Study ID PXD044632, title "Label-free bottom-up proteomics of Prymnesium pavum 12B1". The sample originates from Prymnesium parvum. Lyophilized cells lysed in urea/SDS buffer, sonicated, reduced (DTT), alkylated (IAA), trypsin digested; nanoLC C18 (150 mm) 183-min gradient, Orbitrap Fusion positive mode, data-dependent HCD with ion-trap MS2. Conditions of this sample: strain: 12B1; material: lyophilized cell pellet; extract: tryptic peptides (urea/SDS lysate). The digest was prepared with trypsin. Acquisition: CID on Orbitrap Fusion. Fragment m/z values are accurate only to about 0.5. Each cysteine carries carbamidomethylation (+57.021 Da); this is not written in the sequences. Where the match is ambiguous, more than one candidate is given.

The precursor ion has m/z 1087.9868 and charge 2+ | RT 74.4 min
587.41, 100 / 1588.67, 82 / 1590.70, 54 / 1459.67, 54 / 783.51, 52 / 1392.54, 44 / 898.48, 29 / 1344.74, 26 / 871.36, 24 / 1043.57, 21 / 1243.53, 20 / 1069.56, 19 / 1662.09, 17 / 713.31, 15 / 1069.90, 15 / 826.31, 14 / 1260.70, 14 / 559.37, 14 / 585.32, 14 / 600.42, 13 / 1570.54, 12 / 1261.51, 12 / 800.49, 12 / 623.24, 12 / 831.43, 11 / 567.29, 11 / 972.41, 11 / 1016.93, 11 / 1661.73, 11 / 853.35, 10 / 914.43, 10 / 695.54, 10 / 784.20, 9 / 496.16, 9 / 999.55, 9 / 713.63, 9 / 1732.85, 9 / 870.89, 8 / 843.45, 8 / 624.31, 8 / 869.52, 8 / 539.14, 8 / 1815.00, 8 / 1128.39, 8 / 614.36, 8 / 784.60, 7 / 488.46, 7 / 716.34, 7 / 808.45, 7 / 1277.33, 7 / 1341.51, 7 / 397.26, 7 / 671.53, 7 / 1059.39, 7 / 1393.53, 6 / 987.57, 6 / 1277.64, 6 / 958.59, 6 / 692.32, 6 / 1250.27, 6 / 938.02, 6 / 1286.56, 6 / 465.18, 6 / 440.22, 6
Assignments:
mz,ion
587.41,y5
783.51,y7 +PV
898.48,y8 +D
999.55,y9 +T
1243.53,y11 +DE
1344.74,y12 +T
1459.67,y13 +D
1590.70,y14 +M
1661.73,y15 +A
1732.85,y16 +A
1016.93,y20^2+
585.32,b8
716.34,b9 +M
1277.64,b14
1392.54,b15 +D
1588.67,b17 +PV
1043.57,y21-H2O^2+
496.16,b7-H2O
567.29,b8-H2O
914.43,b11-H2O
831.43,b10 or y15^2+
1393.53,b15 13C
Candidate: AAAGGDAAMDTDETDPVPEITK (prob. 99%)
Modified residues: none
Elemental formula: C89H143N23O38S
Share of listed intensity explained: 59%
Cleavages seen: 11 of 21
From protein: Cell division cycle protein 48 (AB1Y20_016926, A0AB34ICJ4)
Residues: 687-708
Order not shown by the fragments: A3-D6, D12-E13, P16-V17, P18-K22